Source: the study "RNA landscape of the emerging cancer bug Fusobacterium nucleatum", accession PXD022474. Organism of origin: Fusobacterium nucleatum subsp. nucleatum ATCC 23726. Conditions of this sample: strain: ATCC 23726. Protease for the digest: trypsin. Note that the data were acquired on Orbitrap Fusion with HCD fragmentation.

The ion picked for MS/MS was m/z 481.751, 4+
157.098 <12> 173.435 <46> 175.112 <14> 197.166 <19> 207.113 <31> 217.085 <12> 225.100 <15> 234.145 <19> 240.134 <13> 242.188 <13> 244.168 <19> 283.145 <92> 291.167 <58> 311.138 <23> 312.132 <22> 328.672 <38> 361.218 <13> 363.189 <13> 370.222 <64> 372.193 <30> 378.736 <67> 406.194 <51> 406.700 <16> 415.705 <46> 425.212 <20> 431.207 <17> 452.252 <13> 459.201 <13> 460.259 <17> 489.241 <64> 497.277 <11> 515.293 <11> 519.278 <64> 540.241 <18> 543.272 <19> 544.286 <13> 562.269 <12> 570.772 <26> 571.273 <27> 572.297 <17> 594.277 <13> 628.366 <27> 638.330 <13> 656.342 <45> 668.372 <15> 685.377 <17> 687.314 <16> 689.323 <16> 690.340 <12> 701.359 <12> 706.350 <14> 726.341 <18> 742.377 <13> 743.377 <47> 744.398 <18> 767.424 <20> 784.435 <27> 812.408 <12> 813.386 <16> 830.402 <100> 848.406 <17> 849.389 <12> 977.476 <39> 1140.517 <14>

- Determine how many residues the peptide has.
  Residue count: 17.

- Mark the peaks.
  y(2) +SK = 234.145 | y(3) +G = 291.167 | y(4) +D = 406.194 | y(5) +I = 519.278 | y(6) +H = 656.342 | y(6)^2 = 328.672 | y(7) +S = 743.377 | y(7)^2 = 372.193 | y(8) +S = 830.402 | y(8)^2 = 415.705 | y(9) +F = 977.476 | y(9)^2 = 489.241 | y(10) +Y = 1140.517 | y(10)^2 = 570.772 | b(2) +KI = 242.188 | b(5) +KEE = 628.366 | y(6)-H2O = 638.330 | y(7)-NH3 = 726.341 | y(7)-H2O^2 = 363.189 | y(8)-NH3 = 813.386 | y(8)-H2O^2 = 406.700 | b(6)-NH3 = 668.372 | b(7)-NH3 = 767.424 | int. GV = 157.098 | int. SH = 225.100 | int. YF-CO = 283.145 | int. YF = 311.138 | int. SSH = 312.132 | int. FSSH = 459.201 | y(10)^2 iso1 = 571.273

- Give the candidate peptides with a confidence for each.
  1. KIKEEGVYFSSHIDGSK | 0.99

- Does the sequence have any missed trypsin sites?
  No cut occurred after K1 and K3, so the count is 2.